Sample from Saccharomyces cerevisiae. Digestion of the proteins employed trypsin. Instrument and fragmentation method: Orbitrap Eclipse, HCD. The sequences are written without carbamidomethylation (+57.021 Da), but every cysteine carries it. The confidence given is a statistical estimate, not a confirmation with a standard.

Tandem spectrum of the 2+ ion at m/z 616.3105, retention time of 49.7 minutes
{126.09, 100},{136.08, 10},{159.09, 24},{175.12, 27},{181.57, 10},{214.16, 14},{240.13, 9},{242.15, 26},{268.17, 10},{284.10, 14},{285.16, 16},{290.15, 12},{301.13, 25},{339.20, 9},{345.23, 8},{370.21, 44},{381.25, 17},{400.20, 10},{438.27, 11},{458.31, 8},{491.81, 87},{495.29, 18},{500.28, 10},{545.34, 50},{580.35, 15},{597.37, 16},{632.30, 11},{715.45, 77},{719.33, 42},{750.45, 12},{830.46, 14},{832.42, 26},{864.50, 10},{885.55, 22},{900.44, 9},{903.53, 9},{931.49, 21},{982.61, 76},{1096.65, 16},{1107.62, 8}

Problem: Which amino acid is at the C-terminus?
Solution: It is arginine (R).

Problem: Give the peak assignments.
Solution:
159.09  W immonium
175.12  y1
284.10  b2-NH3
290.15  y2
301.13  b2
400.20  b3
632.30  y6
719.33  y7
832.42  y8
931.49  y9

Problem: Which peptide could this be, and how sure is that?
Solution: WNVISGAVDDR (0.99)